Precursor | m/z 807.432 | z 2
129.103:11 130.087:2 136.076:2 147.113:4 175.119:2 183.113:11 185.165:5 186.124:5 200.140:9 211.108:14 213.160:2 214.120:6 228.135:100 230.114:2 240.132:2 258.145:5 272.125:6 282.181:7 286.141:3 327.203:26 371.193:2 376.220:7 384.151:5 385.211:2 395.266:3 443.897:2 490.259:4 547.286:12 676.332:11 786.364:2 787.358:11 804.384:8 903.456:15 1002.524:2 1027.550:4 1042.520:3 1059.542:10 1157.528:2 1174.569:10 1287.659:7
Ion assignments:
- 147.113: y1+ +K
- 376.220: y3+ +TQ
- 490.259: y4+ +N
- 547.286: y5+ +G
- 676.332: y6+ +E
- 804.384: y7+ +Q
- 903.456: y8+ +V
- 1002.524: y9+ +V
- 1059.542: y10+ +G
- 1174.569: y11+ +D
- 1287.659: y12+ +I
- 228.135: b2+ +LN
- 327.203: b3+ +V
- 129.103: y1-H2O+
- 130.087: y1-NH3+
- 258.145: y2-NH3+
- 786.364: y7-H2O+
- 787.358: y7-NH3+
- 1042.520: y10-NH3+
- 211.108: b2-NH3+
- 200.140: a2+
- 185.165: int(VI-CO)
- 186.124: int(NV-CO)
- 213.160: int(VI)
- 214.120: int(NV)
- 230.114: int(TQ)
- 272.125: int(DGV)
- 286.141: int(IDG)
- 371.193: int(DGVV)
- 385.211: int(VIDG)
Peptide call: LNVIDGVVQEGNTQK, probability 99%
Formula: C68H116N20O25
Share of listed intensity explained: 89%
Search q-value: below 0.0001
From protein: Tetratricopeptide repeat protein (HMPREF9195_00650, A0AA87NNT1)
Protein positions: 36-50
Neutral mass: 1612.849 Da

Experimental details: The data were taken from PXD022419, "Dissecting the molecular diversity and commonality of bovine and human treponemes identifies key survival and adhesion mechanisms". Experimental condition: material: cell pellet. Proteins were cut into peptides with trypsin. Source instrument: Q Exactive.